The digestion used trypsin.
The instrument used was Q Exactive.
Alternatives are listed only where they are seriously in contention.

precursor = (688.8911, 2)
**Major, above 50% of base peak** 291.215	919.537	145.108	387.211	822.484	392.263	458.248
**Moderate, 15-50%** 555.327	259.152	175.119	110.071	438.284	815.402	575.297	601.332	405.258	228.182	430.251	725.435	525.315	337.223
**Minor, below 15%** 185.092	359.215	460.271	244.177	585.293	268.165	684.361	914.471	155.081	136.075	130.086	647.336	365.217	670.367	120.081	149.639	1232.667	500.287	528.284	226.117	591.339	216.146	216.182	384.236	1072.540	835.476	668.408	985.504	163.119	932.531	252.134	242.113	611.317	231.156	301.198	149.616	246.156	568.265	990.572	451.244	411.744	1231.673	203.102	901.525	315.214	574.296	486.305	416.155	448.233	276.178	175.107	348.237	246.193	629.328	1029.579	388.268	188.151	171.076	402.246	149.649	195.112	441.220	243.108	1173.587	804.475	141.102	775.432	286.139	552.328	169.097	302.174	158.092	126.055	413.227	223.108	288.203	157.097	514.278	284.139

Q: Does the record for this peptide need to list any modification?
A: Yes, record an iTRAQ 4-plex tag on the N-terminus and an iTRAQ 4-plex tag on K10.

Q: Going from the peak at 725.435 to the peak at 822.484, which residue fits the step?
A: gap=97.049; residue=proline (P); residue mass=97.053

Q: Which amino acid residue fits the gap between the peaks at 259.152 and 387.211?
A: Observed difference: 128.059. Matching residue: glutamine (Q). Residue mass: 128.059.

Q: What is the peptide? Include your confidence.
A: [iTRAQ4plex]-NQAPPGLYTK[iTRAQ4plex] (secure, 99%)

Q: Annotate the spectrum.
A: y1 at 291.215, y2 at 392.263, y3 at 555.327, y4 at 668.408, y5 at 725.435, y6 at 822.484, y6++ at 411.744, y7 at 919.537, y7++ at 460.271, y8 at 990.572, b1 at 259.152, b2 at 387.211, b3 at 458.248, y6-H2O at 804.475, y7-H2O at 901.525, b3-NH3 at 441.220, a1 at 231.156, a2 at 359.215, a3 at 430.251, int AP-CO at 141.102, int PG at 155.081, int AP at 169.097, int PP at 195.112, int PPG at 252.134, int PGL at 268.165, int PPGL at 365.217, int PPGLY at 528.284, int PPGLYT at 629.328, immonium Y at 136.075, tag ion at 145.108